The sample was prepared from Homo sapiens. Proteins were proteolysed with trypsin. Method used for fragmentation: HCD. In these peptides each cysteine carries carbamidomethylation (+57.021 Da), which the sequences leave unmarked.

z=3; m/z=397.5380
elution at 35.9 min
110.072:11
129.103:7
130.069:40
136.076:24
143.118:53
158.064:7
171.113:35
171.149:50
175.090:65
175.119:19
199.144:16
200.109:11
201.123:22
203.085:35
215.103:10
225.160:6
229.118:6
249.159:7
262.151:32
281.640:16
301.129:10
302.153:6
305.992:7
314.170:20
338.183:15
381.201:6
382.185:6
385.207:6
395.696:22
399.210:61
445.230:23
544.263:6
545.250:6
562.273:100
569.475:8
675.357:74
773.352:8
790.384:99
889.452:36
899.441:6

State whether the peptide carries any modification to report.
No, none to report.

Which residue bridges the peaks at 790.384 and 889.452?
The match is valine (V): gap 99.068, residue mass 99.068.

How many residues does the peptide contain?
10 residues long.

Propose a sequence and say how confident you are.
MAVVDIYHSR [confident]

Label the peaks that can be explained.
- y4, 562.27
- y6, 790.38
- y5, 675.36
- a2, 175.09
- y3, 399.21
- int AV-CO, 143.12
- int VV-CO, 171.15
- y7, 889.45
- int AV, 171.11
- b2, 203.09
- y2, 262.15
- imm Y, 136.08
- y7^2, 445.23
- y6^2, 395.70
- int DI-CO, 201.12
- int VVD, 314.17
- y1, 175.12
- int VV, 199.14
- y4^2, 281.64
- y5^2, 338.18
- y3^2, 200.11
- imm H, 110.07
- int YH, 301.13
- int VD, 215.10
- y6-NH3, 773.35
- int AVVD, 385.21
- b3, 302.15
- y3-NH3, 382.19
- y4-H2O, 544.26
- int DI, 229.12
- y3-H2O, 381.20
- y4-NH3, 545.25

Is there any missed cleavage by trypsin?
Count: 0.

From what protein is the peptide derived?
Transcriptional adapter 2-alpha (TADA2A, O75478), residues 205 to 214.

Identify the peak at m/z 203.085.
Peak m/z 203.085 -> b2: the first 2 residues (MA), charge 1+.

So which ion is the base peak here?
At m/z 562.273: y4, corresponding to the last 4 residues (YHSR), charge 1+.